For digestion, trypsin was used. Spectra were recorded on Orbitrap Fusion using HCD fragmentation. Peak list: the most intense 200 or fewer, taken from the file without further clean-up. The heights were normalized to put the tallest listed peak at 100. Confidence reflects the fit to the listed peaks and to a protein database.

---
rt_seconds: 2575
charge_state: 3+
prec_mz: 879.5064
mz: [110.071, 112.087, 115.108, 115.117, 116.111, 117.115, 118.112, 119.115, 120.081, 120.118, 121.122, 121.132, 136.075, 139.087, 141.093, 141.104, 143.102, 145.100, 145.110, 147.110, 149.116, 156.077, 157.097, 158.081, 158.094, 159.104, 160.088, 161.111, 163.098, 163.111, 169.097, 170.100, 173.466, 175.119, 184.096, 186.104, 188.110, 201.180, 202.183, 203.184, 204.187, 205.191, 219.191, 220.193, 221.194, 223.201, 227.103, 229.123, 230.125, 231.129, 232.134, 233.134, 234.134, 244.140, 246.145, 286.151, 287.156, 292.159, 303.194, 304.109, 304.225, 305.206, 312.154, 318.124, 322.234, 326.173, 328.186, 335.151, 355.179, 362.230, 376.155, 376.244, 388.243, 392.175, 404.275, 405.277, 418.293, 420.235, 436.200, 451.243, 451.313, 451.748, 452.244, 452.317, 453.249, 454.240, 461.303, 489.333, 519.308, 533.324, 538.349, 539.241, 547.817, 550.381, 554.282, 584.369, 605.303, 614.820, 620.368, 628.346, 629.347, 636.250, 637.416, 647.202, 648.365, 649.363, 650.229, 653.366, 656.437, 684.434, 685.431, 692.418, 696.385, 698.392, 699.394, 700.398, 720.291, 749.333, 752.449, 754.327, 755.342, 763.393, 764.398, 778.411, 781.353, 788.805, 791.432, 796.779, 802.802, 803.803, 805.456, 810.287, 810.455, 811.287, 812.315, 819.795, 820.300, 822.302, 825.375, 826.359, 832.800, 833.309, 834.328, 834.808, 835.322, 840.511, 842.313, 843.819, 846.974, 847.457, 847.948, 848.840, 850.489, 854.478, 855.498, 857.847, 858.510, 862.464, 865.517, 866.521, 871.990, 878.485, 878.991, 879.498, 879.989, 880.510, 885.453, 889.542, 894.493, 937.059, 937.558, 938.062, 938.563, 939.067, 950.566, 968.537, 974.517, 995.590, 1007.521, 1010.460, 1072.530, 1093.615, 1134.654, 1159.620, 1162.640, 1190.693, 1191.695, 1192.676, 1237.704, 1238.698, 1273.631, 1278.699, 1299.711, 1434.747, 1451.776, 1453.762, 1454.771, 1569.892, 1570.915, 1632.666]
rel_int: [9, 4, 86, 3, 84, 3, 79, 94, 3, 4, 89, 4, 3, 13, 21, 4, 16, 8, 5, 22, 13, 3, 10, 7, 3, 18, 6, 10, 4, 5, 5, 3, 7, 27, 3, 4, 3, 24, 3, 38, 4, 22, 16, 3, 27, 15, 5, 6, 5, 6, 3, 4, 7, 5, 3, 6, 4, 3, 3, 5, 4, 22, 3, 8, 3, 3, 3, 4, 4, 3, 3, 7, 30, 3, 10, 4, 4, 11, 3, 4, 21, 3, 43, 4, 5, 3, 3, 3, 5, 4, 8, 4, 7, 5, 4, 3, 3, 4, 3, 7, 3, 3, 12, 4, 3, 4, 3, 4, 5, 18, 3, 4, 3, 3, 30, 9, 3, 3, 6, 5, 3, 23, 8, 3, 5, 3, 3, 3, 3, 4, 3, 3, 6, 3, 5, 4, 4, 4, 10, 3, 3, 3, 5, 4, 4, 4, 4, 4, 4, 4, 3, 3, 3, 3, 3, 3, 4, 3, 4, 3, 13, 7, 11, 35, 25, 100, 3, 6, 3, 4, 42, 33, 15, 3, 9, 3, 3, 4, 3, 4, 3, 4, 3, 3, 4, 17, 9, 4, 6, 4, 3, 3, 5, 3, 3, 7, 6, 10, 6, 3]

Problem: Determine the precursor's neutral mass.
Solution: 2635.497 Da = 3 × (m/z − 1.00728).

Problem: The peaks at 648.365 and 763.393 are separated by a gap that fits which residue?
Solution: Difference 115.028, in line with aspartate (D) (residue mass 115.027).

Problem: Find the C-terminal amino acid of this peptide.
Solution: Lysine, written K.

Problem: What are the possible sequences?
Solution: [iTRAQ8plex]-M[Oxidation]PVDPPGK[iTRAQ8plex]PEVIDVSK[iTRAQ8plex] - almost certain

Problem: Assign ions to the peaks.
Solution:
- 115.108: reporter
- 115.117: reporter
- 116.111: reporter
- 117.115: reporter
- 118.112: reporter
- 119.115: reporter
- 120.118: reporter
- 121.122: reporter
- 451.313: y(1)
- 452.244: b(1)
- 452.317: y(1)+i
- 453.249: b(1)+i
- 538.349: y(2)
- 584.369: b(3)-CH4SO
- 620.368: a(3)
- 637.416: y(3)
- 648.365: b(3)
- 699.394: b(4)-CH4SO
- 700.398: b(4)-CH4SO+i
- 752.449: y(4)
- 763.393: b(4)
- 764.398: b(4)+i
- 840.511: y(10)²⁺
- 865.517: y(5)
- 866.521: y(5)+i
- 879.498: prec³⁺
- 937.558: y(12)²⁺
- 938.062: y(12)²⁺+i
- 938.563: y(12)²⁺+2i
- 939.067: y(12)²⁺+3i
- 1093.615: b(15)²⁺
- 1190.693: y(8)
- 1191.695: y(8)+i

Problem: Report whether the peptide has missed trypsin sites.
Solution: No site was missed.

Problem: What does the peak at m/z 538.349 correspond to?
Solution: The peak at m/z 538.349 is assigned to y(2), which represents the last 2 residues (SK), charge 1+.

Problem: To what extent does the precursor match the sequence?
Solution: We calculate m/z 879.5080, so the error is -1.9 ppm.

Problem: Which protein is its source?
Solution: Titin (A0A480SN35), residues 13963 to 13978 (other genes whose proteins hold it: 19).